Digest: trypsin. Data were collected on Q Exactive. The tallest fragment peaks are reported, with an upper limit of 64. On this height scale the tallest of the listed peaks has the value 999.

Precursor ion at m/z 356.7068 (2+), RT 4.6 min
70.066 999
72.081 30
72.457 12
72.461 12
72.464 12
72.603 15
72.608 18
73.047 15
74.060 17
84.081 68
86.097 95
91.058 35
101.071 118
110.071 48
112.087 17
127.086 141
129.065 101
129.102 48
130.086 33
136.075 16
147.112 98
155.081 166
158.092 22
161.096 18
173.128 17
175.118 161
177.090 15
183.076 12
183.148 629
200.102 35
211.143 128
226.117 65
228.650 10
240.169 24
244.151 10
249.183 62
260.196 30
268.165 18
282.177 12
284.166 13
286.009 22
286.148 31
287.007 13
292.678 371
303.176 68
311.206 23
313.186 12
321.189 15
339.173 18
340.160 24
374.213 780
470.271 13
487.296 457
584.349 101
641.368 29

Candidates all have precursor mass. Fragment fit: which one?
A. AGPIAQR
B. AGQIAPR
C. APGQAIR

Answer: A
b and y ions with a match: 11 for A, 7 for B and 6 for C.

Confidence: 99%
Explained peaks:
70.066,imm(P)
374.213,y3
183.148,PI-CO internal
487.296,y4
292.678,y5^2
155.081,GP internal
175.118,y1
127.086,GP-CO internal
211.143,PI internal
101.071,a2
129.065,b2
584.349,y5
86.097,imm(L/I)
303.176,y2
226.117,b3
200.102,AQ internal
286.148,y2-NH3
641.368,y6
158.092,y1-NH3
268.165,GPI internal
112.087,imm(R-NH3)
321.189,y6^2
470.271,y4-NH3
284.166,y5-NH3^2
282.177,PIA internal
313.186,IAQ internal
244.151,y4^2